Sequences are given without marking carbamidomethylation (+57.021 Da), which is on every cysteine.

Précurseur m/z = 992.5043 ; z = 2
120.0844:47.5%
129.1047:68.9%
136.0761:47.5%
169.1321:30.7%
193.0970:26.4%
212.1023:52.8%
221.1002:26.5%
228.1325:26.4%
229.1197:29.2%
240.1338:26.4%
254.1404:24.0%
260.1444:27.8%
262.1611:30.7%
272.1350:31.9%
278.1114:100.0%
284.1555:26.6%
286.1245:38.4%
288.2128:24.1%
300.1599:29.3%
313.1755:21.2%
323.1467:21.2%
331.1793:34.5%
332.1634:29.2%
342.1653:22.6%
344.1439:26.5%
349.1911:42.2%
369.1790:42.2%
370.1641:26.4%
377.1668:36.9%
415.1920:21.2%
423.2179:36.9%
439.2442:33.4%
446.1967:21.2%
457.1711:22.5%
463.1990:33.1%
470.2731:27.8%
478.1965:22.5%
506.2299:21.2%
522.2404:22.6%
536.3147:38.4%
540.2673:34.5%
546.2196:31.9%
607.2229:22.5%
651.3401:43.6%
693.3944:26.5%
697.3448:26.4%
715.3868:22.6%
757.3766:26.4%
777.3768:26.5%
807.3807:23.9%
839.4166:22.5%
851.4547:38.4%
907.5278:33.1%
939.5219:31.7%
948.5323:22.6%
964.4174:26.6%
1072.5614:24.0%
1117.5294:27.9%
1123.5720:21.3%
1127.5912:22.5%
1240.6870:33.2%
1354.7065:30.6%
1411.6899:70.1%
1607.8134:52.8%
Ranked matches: {"GYGVPVGDLFQTVDLFEK": "90%"}
Modified residues: none
Monoisotopic mass: 1982.9989 Da
Mass error: -2.5 ppm
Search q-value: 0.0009
From protein: Transgelin (TASK_LOCUS2129, A0A0R3VXI4)
Position in protein: 96-113
Labelled peaks: y3 = 423.2179; y4 = 536.3147; y5 = 651.3401; y7 = 851.4547; y11 = 1354.7065; y12 = 1411.6899; y14 = 1607.8134; b3 = 278.1114; y12-H2O 2+ = 697.3448; a2 = 193.0970; PVGD internal = 369.1790; imm. Y = 136.0761

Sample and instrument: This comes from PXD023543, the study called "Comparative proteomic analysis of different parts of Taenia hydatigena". Sample source (organism): Taenia hydatigena. Protease: trypsin. The spectra were recorded on TripleTOF 5600.